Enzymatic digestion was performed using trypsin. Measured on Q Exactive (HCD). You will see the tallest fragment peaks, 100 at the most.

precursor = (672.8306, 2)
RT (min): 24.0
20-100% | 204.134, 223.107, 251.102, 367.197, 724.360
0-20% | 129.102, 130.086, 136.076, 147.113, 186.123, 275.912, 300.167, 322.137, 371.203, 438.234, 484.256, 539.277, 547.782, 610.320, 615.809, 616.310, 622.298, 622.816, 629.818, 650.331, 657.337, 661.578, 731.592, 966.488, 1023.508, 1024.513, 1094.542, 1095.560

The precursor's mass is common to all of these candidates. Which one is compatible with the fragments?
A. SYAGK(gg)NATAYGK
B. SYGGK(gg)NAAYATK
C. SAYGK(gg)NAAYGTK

Candidate A: SYAGK(gg)NATAYGK. A count of matched b and y ions gives 13 for A, 4 for B and 7 for C.

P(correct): 0.99
Peak labels:
129.102	y1-H2O
130.086	y1-NH3
136.076	Imm-Y
147.113	y1
186.123	y2-H2O
204.134	y2
223.107	a2
251.102	b2
300.167	GK(gg) internal
322.137	b3
367.197	y3
371.203	AGK(gg) internal
438.234	y4
539.277	y5
547.782	y10(2+)
610.320	y6
724.360	y7
966.488	y8
1023.508	y9
1024.513	y9 iso1
1094.542	y10